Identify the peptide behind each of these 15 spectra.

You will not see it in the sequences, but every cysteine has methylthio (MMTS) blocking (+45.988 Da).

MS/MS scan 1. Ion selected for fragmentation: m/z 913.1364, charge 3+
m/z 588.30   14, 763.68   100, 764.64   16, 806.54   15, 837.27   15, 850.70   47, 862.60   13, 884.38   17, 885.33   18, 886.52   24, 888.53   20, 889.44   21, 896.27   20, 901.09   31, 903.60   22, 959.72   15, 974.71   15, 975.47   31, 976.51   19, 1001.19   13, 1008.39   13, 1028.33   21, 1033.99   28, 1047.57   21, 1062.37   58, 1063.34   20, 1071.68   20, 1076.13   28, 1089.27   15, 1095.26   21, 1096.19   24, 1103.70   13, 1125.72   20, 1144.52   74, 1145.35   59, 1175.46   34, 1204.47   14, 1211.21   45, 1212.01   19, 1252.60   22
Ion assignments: 888.53 (y7), 975.47 (y8), 1062.37 (y9), 1175.46 (y10), 974.71 (y18^2), 1211.21 (y23^2), 850.70 (y24^3), 884.38 (y25^3), 588.30 (b6), 889.44 (b9), 1204.47 (b12), 1252.60 (b24^2), 976.51 (y8 M+1)
Peptide: STKGDVTTVESVISSAISSFQEIHSK - highly likely, 90%
Error: +2.0 ppm; Share of listed intensity explained: 34%; Backbone bonds with an ion: 12 of 25; Neutral mass: 2736.387 Da

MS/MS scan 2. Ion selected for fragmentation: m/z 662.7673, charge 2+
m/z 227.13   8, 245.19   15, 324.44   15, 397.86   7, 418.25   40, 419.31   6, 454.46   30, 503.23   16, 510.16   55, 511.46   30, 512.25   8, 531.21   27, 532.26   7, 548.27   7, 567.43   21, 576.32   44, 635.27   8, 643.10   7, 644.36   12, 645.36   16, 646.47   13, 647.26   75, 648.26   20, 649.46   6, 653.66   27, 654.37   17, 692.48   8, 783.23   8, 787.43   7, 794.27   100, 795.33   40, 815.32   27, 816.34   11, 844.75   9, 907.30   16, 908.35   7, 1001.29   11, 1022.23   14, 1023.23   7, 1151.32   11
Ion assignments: 510.16 (y3), 647.26 (y4), 324.44 (y4^2), 794.27 (y5), 397.86 (y5^2), 907.30 (y6), 454.46 (y6^2), 1022.23 (y7), 511.46 (y7^2), 1151.32 (y8), 576.32 (y8^2), 418.25 (b3), 531.21 (b4), 815.32 (b6), 1001.29 (b7), 567.43 (y8-H2O^2), 787.43 (a6), 653.66 (p-H2O^2), 419.31 (b3 M+1), 532.26 (b4 M+1), 648.26 (y4 M+1), 795.33 (y5 M+1), 816.34 (b6 M+1), 908.35 (y6 M+1), 1023.23 (y7 M+1)
Peptide: (+42.01)-MEDIFHWCR - almost certain, 99%
Error: +0.1 ppm; Share of listed intensity explained: 80%; Backbone bonds with an ion: 7 of 8; Neutral mass: 1323.520 Da

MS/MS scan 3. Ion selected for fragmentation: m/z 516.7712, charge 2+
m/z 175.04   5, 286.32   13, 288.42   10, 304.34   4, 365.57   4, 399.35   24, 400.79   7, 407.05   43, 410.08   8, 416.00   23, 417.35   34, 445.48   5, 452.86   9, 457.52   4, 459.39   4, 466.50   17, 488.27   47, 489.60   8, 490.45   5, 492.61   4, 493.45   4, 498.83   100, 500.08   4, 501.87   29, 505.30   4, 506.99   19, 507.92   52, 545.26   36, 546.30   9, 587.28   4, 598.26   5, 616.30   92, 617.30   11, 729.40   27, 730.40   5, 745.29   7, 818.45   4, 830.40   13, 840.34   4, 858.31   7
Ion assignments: 417.35 (y3), 488.27 (y4), 616.30 (y5), 729.40 (y6), 830.40 (y7), 416.00 (y7^2), 459.39 (y8^2), 545.26 (b5), 745.29 (b7), 858.31 (b8), 840.34 (b8-H2O), 507.92 (p-H2O^2), 546.30 (b5 M+1), 617.30 (y5 M+1), 730.40 (y6 M+1)
Peptide: DSTLQAELR - almost certain, 99%
Error: +3.0 ppm; Share of listed intensity explained: 52%; Backbone bonds with an ion: 8 of 8; Neutral mass: 1031.528 Da

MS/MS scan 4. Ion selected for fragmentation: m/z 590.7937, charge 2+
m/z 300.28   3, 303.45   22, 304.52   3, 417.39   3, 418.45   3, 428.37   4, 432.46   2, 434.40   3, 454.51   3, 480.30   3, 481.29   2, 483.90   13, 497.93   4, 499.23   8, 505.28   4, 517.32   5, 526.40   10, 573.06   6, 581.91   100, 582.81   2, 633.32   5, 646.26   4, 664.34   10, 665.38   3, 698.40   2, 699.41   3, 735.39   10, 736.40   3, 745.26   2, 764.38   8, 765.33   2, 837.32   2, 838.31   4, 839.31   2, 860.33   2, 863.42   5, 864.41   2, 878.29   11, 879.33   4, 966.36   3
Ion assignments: 303.45 (y2), 735.39 (y6), 863.42 (y7), 497.93 (y8^2), 526.40 (y9^2), 878.29 (b8), 745.26 (b7-H2O), 860.33 (b8-H2O), 664.34 (y5 or b6), 581.91 (p-H2O^2), 736.40 (y6 M+1), 864.41 (y7 M+1), 879.33 (b8 M+1)
Peptide: EGMQAFVDKR - almost certain, 99%
Error: +1.9 ppm; Share of listed intensity explained: 64%; Backbone bonds with an ion: 5 of 9; Neutral mass: 1179.573 Da

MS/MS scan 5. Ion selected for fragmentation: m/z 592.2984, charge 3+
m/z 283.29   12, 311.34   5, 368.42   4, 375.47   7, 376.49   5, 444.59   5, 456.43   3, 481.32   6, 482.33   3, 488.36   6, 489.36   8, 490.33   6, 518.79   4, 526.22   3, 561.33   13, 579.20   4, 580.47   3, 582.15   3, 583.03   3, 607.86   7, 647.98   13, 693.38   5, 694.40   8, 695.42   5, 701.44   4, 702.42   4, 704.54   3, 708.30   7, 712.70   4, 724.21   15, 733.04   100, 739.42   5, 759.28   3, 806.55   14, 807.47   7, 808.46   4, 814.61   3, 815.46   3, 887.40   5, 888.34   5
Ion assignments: 561.33 (y5), 724.21 (y6), 887.40 (y7), 518.79 (y8^2), 739.42 (b6), 888.34 (b7), 526.22 (b8^2), 607.86 (b9^2)
Peptide: KLDVPWCYYPVAFK - highly likely, 90%
Error: +6.3 ppm; Share of listed intensity explained: 17%; Backbone bonds with an ion: 4 of 13; Neutral mass: 1773.873 Da

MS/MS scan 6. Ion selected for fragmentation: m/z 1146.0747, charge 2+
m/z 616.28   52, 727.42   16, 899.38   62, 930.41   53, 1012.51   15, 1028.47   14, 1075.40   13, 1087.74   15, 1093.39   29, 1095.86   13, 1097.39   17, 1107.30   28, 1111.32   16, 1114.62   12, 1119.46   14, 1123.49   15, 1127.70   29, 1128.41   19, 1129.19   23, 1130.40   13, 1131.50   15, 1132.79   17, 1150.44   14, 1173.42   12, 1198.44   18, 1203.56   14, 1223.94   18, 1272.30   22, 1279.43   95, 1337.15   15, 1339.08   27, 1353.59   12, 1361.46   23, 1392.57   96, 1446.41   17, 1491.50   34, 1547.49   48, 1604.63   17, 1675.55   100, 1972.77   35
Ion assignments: 616.28 (y6), 930.41 (y8), 1093.39 (y9), 1150.44 (y10), 1279.43 (y11), 1392.57 (y12), 1491.50 (y13), 1604.63 (y14), 899.38 (b8), 1012.51 (b9), 1198.44 (b11), 1361.46 (b12), 1547.49 (b13), 1675.55 (b14), 1972.77 (b17), 1075.40 (y9-H2O), 1123.49 (b10-H2O)
Peptide: ITDEDLLVIEGYWQPTVGDK - almost certain, 99%
Error: -0.9 ppm; Share of listed intensity explained: 64%; Backbone bonds with an ion: 10 of 19; Neutral mass: 2290.135 Da

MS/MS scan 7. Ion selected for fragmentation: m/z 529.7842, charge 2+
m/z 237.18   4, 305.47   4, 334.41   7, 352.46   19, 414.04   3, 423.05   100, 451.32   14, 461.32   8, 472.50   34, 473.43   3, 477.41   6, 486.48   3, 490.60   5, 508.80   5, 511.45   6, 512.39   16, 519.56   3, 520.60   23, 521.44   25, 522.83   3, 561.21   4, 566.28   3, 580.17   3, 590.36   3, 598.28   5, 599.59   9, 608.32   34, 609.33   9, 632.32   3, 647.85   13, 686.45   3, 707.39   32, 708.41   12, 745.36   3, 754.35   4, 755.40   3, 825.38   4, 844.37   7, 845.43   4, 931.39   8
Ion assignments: 461.32 (y5), 608.32 (y6), 707.39 (y7), 844.37 (y8), 423.05 (y8^2), 472.50 (y9^2), 451.32 (b4), 598.28 (b5), 754.35 (b7), 825.38 (b8), 590.36 (y6-H2O), 580.17 (b5-H2O), 520.60 (p-H2O^2), 609.33 (y6 M+1), 708.41 (y7 M+1), 755.40 (b7 M+1), 845.43 (y8 M+1)
Peptide: DVHVFGVASK - almost certain, 99%
Error: -1.7 ppm; Share of listed intensity explained: 66%; Backbone bonds with an ion: 7 of 9; Neutral mass: 1057.554 Da

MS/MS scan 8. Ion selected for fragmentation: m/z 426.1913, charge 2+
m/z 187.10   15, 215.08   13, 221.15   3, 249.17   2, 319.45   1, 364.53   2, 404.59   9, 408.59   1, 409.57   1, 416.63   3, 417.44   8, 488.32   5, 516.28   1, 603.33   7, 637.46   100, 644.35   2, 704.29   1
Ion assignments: 488.32 (y5), 637.46 (y6), 215.08 (b2), 187.10 (a2), 417.44 (p-H2O^2)
Peptide: DVCGANVK - highly likely, 90%
Error: +0.4 ppm; Share of listed intensity explained: 81%; Backbone bonds with an ion: 2 of 7; Neutral mass: 850.368 Da

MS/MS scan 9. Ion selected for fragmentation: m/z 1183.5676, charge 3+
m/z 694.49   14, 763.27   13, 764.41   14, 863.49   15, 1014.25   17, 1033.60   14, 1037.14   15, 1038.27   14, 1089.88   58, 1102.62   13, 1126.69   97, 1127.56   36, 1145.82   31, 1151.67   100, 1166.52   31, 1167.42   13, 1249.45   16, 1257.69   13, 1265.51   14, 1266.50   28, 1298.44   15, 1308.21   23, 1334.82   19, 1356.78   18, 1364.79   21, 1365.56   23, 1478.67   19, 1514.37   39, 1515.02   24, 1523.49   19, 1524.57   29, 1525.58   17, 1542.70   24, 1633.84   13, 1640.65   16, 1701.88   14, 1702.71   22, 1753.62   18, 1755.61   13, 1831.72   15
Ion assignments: 1523.49 (y12), 1033.60 (y17^2), 1298.44 (y23^2), 1478.67 (b27^2), 1542.70 (b28^2), 1701.88 (b31^2), 763.27 (y6-NH3), 1126.69 (y19^2 or b22^2), 1166.52 (b12-H2O or y9-H2O)
Peptide: GLYSNPPSHGSSIVSTVLNDPELFQEWQGCIK - highly likely, 90%
Error: +1.6 ppm; Share of listed intensity explained: 25%; Backbone bonds with an ion: 6 of 31; Neutral mass: 3547.681 Da

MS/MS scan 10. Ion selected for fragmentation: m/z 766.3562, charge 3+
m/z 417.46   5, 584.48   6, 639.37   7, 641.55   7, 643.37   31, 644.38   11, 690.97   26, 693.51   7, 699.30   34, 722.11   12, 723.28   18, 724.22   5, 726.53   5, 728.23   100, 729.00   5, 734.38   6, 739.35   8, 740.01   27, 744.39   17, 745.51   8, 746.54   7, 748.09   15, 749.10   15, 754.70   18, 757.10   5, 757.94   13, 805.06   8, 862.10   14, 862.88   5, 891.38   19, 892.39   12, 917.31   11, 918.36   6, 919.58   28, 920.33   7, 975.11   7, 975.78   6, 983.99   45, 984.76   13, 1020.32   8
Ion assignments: 643.37 (y5), 744.39 (y6), 891.38 (y7), 1020.32 (y8), 584.48 (y9^2), 641.55 (y10^2), 690.97 (y11^2), 805.06 (y13^2), 862.10 (y14^2), 919.58 (y15^2), 983.99 (y16^2), 699.30 (y17^3), 728.23 (y18^3), 917.31 (b8), 639.37 (b11^2), 739.35 (y12-H2O^2), 644.38 (y5 M+1), 745.51 (y6 M+1), 892.39 (y7 M+1), 918.36 (b8 M+1)
Peptide: DSKEDNLDVNFEFTPENRK - highly likely, 90%
Error: -6.1 ppm; Share of listed intensity explained: 67%; Backbone bonds with an ion: 13 of 18; Neutral mass: 2296.047 Da

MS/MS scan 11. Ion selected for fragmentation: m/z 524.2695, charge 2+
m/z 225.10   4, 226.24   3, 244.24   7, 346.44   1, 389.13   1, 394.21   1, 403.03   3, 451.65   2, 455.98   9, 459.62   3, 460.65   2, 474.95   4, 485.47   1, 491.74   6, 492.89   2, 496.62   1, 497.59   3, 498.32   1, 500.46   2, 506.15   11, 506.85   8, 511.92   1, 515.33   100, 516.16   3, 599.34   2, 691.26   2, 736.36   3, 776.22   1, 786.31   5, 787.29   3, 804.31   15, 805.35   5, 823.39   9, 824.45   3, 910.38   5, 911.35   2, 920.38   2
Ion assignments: 244.24 (y2), 599.34 (y5), 736.36 (y6), 823.39 (y7), 910.38 (y8), 455.98 (y8^2), 225.10 (b2), 691.26 (b6), 804.31 (b7), 786.31 (b7-H2O), 515.33 (p-H2O^2), 824.45 (y7 M+1), 911.35 (y8 M+1)
Peptide: HSSHNQLPK - almost certain, 99%
Error: -1.2 ppm; Share of listed intensity explained: 70%; Backbone bonds with an ion: 6 of 8; Neutral mass: 1046.524 Da

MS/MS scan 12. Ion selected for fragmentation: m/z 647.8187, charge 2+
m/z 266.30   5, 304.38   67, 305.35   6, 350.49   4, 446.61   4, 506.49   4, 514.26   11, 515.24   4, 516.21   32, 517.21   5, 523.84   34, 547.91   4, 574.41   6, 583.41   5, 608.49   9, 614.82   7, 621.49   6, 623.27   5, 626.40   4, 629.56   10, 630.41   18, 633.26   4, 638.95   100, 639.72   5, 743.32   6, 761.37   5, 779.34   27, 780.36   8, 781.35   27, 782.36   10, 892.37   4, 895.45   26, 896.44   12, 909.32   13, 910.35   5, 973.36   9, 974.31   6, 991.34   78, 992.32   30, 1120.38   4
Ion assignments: 304.38 (y2), 516.21 (y4), 781.35 (y6), 909.32 (y7), 523.84 (y8^2), 574.41 (y9^2), 514.26 (b4), 779.34 (b6), 991.34 (b8), 1120.38 (b9), 626.40 (y5-H2O), 892.37 (y7-NH3), 633.26 (b5-H2O), 761.37 (b6-H2O), 973.36 (b8-H2O), 623.27 (a5), 638.95 (p-H2O^2), 515.24 (b4 M+1), 517.21 (y4 M+1), 780.36 (b6 M+1), 782.36 (y6 M+1), 910.35 (y7 M+1), 992.32 (b8 M+1)
Peptide: FTHQHKPDER - almost certain, 99%
Error: +1.1 ppm; Share of listed intensity explained: 78%; Backbone bonds with an ion: 7 of 9; Neutral mass: 1293.623 Da

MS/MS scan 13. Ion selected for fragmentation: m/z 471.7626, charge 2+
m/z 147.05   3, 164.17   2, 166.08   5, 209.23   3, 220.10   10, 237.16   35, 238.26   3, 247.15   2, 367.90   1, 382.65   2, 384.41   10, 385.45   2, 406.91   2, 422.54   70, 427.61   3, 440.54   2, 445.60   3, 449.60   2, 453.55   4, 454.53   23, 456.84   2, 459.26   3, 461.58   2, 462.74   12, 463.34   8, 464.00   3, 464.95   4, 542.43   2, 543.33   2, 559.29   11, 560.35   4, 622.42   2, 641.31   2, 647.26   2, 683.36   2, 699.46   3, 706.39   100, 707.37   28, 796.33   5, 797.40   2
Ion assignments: 147.05 (y1), 559.29 (y5), 706.39 (y6), 422.54 (y7^2), 237.16 (b2), 384.41 (b3), 683.36 (b6), 796.33 (b7), 220.10 (b2-NH3), 209.23 (a2), 462.74 (p-H2O^2), 385.45 (b3 M+1), 560.35 (y5 M+1), 707.37 (y6 M+1), 797.40 (b7 M+1)
Peptide: VHFNANLK - almost certain, 99%
Error: +2.5 ppm; Share of listed intensity explained: 77%; Backbone bonds with an ion: 5 of 7; Neutral mass: 941.511 Da

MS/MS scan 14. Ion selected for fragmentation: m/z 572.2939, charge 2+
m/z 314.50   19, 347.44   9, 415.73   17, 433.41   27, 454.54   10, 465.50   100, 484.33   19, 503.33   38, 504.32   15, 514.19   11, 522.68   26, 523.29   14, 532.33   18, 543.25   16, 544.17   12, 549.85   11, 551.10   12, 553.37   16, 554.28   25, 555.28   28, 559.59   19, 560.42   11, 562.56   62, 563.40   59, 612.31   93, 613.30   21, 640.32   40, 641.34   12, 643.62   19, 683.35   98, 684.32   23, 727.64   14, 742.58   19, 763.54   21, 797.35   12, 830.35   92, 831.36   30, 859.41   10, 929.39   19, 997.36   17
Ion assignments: 484.33 (y4), 555.28 (y5), 612.31 (y6), 683.35 (y7), 830.35 (y8), 415.73 (y8^2), 929.39 (y9), 465.50 (y9^2), 522.68 (y10^2), 532.33 (b5), 797.35 (b8), 997.36 (b10), 514.19 (b5-H2O), 613.30 (y6 M+1), 684.32 (y7 M+1), 831.36 (y8 M+1)
Peptide: VDVFAGAHAEK - almost certain, 99%
Error: +1.1 ppm; Share of listed intensity explained: 55%; Backbone bonds with an ion: 9 of 10; Neutral mass: 1142.573 Da

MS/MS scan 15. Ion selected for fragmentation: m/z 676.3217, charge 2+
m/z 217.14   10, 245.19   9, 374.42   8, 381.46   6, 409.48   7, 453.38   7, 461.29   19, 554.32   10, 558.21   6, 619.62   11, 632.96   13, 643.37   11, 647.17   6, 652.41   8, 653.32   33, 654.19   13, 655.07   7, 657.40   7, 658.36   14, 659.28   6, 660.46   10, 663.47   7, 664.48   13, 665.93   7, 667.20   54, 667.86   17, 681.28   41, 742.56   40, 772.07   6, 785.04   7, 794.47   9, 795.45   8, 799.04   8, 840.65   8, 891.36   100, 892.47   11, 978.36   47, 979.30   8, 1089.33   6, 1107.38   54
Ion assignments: 453.38 (y3), 681.28 (y5), 794.47 (y6), 891.36 (y7), 978.36 (y8), 1107.38 (y9), 554.32 (y9^2), 619.62 (y10^2), 245.19 (b2), 461.29 (b4), 558.21 (b5), 663.47 (y5-H2O), 1089.33 (y9-H2O), 653.32 (b6-H2O), 217.14 (a2), 643.37 (a6), 667.20 (p-H2O^2), 654.19 (b6-H2O M+1), 892.47 (y7 M+1), 979.30 (y8 M+1)
Peptide: LMESPIPMYDR - almost certain, 99%
Error: -1.7 ppm; Share of listed intensity explained: 69%; Backbone bonds with an ion: 7 of 10; Neutral mass: 1350.629 Da

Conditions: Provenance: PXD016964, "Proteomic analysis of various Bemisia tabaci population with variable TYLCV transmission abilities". Origin (species): Bemisia tabaci. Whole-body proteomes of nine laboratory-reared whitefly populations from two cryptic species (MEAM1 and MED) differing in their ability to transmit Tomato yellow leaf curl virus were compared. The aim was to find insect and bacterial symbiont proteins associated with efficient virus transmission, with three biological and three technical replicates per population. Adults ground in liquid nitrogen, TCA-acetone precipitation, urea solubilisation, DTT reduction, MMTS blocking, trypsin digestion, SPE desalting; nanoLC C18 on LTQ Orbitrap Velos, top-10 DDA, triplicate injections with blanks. Conditions of this sample: material: whole adult insects; medium: cotton seedlings. Peptides were generated by digestion with trypsin. The spectra were recorded on LTQ Orbitrap Velos. Fragment masses are of low resolution, good to about 0.5 m/z.